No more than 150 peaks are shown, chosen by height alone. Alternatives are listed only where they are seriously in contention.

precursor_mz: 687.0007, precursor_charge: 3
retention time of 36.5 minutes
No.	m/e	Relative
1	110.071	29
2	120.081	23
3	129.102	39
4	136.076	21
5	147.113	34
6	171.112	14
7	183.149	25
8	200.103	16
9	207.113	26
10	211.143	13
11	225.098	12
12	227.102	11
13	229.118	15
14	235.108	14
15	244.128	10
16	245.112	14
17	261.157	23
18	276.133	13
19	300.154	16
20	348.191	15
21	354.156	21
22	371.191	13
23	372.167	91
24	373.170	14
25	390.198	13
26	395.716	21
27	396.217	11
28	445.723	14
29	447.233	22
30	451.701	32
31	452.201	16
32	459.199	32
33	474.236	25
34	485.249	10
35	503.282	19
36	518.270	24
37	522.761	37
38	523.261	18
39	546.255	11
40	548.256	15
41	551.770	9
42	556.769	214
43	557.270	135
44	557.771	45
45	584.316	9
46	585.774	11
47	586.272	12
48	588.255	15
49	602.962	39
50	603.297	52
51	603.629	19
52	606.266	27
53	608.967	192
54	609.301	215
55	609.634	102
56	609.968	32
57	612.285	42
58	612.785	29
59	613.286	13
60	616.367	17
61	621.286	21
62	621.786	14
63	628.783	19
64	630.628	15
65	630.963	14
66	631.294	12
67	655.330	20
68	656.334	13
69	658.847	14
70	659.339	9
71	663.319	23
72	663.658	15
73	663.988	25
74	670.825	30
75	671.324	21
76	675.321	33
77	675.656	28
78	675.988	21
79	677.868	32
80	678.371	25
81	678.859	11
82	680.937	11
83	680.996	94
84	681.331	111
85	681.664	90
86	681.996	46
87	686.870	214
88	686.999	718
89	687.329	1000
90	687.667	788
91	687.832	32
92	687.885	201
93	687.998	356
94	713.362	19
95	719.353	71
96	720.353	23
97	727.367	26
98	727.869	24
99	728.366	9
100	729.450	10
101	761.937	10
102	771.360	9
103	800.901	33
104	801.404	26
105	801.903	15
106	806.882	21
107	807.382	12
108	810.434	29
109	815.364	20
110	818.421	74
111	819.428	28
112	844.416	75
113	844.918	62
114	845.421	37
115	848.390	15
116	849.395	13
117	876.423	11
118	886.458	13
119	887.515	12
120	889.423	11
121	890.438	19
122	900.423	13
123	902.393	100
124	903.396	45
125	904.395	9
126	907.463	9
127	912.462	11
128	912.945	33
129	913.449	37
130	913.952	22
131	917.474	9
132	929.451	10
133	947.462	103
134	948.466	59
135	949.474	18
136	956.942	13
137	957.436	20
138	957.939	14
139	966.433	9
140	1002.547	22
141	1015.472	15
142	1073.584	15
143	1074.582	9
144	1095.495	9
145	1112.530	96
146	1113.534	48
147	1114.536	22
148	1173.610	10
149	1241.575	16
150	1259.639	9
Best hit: AYHSFLVEPISC(cam)HAWNK
Probability: 99%
Runners-up: none
Mods: carbamidomethylation on C12 | Elemental formula: C95H135N25O25S | Monoisotopic mass: 2057.9782 Da | Precursor mass error: +1.0 ppm | Share of listed intensity explained: 83% | Cleavages seen: 16 of 16 | Observed mass: 2057.980 Da | Order taken from the database: none
Explained peaks: 110.071 imm(H), 120.081 imm(F), 129.102 y1-H2O, 136.076 imm(Y), 147.113 y1, 183.149 int. PI-CO, 207.113 a2, 211.143 int. PI, 225.098 int. HS, 227.102 int. EP, 229.118 int. VE, 235.108 b2, 244.128 y2-NH3, 261.157 y2, 348.191 int. SFL, 354.156 b3-H2O, 372.167 b3, 373.170 b3 isotope, 447.233 y3, 451.701 y7++, 452.201 y7++ isotope, 459.199 b4, 474.236 b8++, 485.249 int. HSFL, 518.270 y4, 522.761 b9++, 523.261 b9++ isotope, 548.256 y9-NH3++, 556.769 y9++, 557.270 y9++ isotope, 557.771 y9++ 2nd isotope, 588.255 b5-H2O, 606.266 b5, 608.967 y15+++, 609.301 y15+++ isotope, 609.634 y15+++ 2nd isotope, 609.968 y15+++ 3rd isotope, 612.285 y10-H2O++, 612.785 y10-H2O++ isotope, 613.286 y10-H2O++ 2nd isotope, 621.286 y10++, 621.786 y10++ isotope, 655.330 y5, 656.334 y5 isotope, 663.319 y16+++, 663.658 y16+++ isotope, 663.988 y16+++ 2nd isotope, 670.825 y11++, 671.324 y11++ isotope, 680.996 precursor-H2O+++, 681.331 precursor-H2O+++ isotope, 681.664 precursor-H2O+++ 2nd isotope, 681.996 precursor-H2O+++ 3rd isotope, 686.999 precursor+++, 687.329 precursor+++ isotope, 687.667 precursor+++ 2nd isotope, 687.998 precursor+++ 3rd isotope, 719.353 b6, 720.353 b6 isotope, 727.367 y12++, 727.869 y12++ isotope, 728.366 y12++ 2nd isotope, 771.360 b13++, 800.901 y13++, 801.404 y13++ isotope, 801.903 y13++ 2nd isotope, 806.882 b14++, 807.382 b14++ isotope, 815.364 y6, 818.421 b7, 819.428 b7 isotope, 844.416 y14++, 844.918 y14++ isotope, 845.421 y14++ 2nd isotope, 902.393 y7, 903.396 y7 isotope, 904.395 y7 2nd isotope, 912.945 y15++, 913.449 y15++ isotope, 913.952 y15++ 2nd isotope, 929.451 b8-H2O, 947.462 b8, 948.466 b8 isotope, 949.474 b8 2nd isotope, 956.942 b16++, 957.436 b16++ isotope, 957.939 b16++ 2nd isotope, 1015.472 y8, 1095.495 y9-NH3, 1112.530 y9, 1113.534 y9 isotope, 1114.536 y9 2nd isotope, 1241.575 y10

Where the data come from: Experimental condition: run type: standard. The technique used to fragment the peptides was HCD. Sample: chemically synthesised peptides.